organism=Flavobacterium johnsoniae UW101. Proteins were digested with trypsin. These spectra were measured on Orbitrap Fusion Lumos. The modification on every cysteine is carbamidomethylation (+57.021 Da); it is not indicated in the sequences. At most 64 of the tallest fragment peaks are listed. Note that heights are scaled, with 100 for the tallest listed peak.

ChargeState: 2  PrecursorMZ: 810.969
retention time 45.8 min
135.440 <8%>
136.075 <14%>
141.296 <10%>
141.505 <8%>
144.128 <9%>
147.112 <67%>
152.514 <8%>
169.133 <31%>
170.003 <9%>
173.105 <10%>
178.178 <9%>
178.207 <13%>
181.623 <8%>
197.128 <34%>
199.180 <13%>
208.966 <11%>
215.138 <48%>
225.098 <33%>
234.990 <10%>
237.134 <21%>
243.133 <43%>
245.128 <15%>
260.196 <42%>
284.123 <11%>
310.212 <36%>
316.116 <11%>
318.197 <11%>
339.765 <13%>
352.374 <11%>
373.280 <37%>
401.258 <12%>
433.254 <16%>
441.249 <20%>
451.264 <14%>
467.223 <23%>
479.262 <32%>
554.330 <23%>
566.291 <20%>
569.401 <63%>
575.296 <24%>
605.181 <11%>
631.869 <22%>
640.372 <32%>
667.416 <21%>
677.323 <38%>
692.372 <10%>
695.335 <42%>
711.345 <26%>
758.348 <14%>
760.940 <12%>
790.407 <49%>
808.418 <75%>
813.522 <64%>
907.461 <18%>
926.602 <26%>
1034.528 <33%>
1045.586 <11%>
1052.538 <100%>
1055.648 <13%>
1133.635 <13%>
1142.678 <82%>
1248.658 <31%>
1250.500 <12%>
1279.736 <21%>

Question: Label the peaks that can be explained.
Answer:
y1+: 147.112
y2+: 260.196
y3+: 373.280
y5+: 569.401
y7+: 813.522
y8+: 926.602
y9+: 1055.648
y10+: 1142.678
y11+: 1279.736
y11++: 640.372
b2+: 243.133
b4+: 479.262
b5+: 566.291
b6+: 695.335
b7+: 808.418
b9+: 1052.538
b10++: 575.296
b11+: 1248.658
b6-H2O+: 677.323
b7-H2O+: 790.407
b9-H2O+: 1034.528
a2+: 215.138
a4+: 451.264
internal PV-CO: 169.133
internal PV: 197.128
internal HS: 225.098
internal VH: 237.134
internal PF: 245.128
internal PVL: 310.212
internal PFPV: 441.249
internal HSEL: 467.223
internal PFPVL: 554.330
internal PFPVLI: 667.416

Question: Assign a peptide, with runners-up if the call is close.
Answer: ELVHSELPFPVLIK
Estimated confidence: 99%

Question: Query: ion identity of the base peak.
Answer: The m/z 1052.538 peak is b9+, meaning the first 9 residues (ELVHSELPF), charge 1+.

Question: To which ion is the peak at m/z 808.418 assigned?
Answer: The peak at m/z 808.418 is the ion b7+, which here means the first 7 residues (ELVHSEL), charge 1+.